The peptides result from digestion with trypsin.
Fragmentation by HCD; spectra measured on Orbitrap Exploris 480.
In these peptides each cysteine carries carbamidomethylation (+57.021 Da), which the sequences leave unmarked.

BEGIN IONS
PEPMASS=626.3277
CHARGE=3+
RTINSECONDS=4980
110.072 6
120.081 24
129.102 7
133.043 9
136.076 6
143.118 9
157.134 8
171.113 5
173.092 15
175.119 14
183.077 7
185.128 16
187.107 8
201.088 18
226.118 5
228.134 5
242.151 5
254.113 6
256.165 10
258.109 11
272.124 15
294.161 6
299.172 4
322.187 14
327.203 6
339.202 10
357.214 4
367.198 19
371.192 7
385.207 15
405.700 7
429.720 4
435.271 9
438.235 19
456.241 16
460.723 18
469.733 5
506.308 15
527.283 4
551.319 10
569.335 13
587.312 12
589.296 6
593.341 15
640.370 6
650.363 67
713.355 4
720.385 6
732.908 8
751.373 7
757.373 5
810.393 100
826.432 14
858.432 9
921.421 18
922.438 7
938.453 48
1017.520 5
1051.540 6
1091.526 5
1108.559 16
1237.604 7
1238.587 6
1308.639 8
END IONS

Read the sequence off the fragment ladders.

The precursor has m/z 626.3277 and charge 3+, which gives a neutral mass of 1875.961 Da.

The y ions, taken from the C-terminus, build up from water plus a proton (19.018):
y1 175.119: +156.101 = R
y2 322.187: +147.068 = F
y3 435.271: +113.084 = L/I
y4 506.308: +71.037 = A
y5 593.341: +87.033 = S
y6 650.363: +57.022 = G
y7 810.393: +160.030 = C(+57.02)
y8 938.453: +128.060 = Q
y9 1051.540: +113.087 = L/I
y10 1108.559: +57.019 = G
y11 1237.604: +129.045 = E
y12 1308.639: +71.035 = A
Intact peptide (MH+) less the final y ion: 568.33 = residues left unassigned

b ions: N-terminus first, starting mass one proton (1.007):
b2 201.088: +200.081 = a gap that fits A + E (order open)
b3 272.124: +71.036 = A
b4 385.207: +113.083 = L/I
b5 456.241: +71.034 = A
b6 569.335: +113.094 = L/I
b7 640.370: +71.035 = A
b? 826.432: +186.062 = a gap that fits W, or A + D, or E + G (order open)

So far the sequence reads <200.081>ALALAEGLQCGSALFR, with masses in place of the unread parts. L stands for leucine or isoleucine, which have the same mass.

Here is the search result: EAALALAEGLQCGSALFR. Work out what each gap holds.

Gap 200.081 -> EA (200.080)
Total: 1875.951 Da calculated, 1875.961 Da from the precursor.

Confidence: 99%
Interpreted peaks:
| m/z | ion |
|---|---|
| 120.081 | F immonium |
| 133.043 | C(cam) immonium |
| 143.118 | int(GL-CO) |
| 157.134 | int(AL-CO) |
| 171.113 | int(GL) |
| 173.092 | a_2 |
| 175.119 | y_1 |
| 183.077 | b_2-H2O |
| 185.128 | int(AL) |
| 201.088 | b_2 |
| 242.151 | int(LQ) |
| 254.113 | b_3-H2O |
| 256.165 | int(AAL) |
| 258.109 | int(AEG) |
| 272.124 | b_3 |
| 299.172 | int(GLQ) |
| 322.187 | y_2 |
| 327.203 | int(AALA) |
| 357.214 | a_4 |
| 367.198 | b_4-H2O |
| 371.192 | int(LAEG) |
| 385.207 | b_4 |
| 405.700 | y_7++ |
| 435.271 | y_3 |
| 438.235 | b_5-H2O |
| 456.241 | b_5 |
| 460.723 | y_8-H2O++ |
| 469.733 | y_8++ |
| 506.308 | y_4 |
| 551.319 | b_6-H2O |
| 569.335 | b_6 |
| 593.341 | y_5 |
| 640.370 | b_7 |
| 650.363 | y_6 |
| 810.393 | y_7 |
| 826.432 | b_9 |
| 921.421 | y_8-NH3 |
| 938.453 | y_8 |
| 1051.540 | y_9 |
| 1091.526 | y_10-NH3 |
| 1108.559 | y_10 |
| 1237.604 | y_11 |
| 1308.639 | y_12 |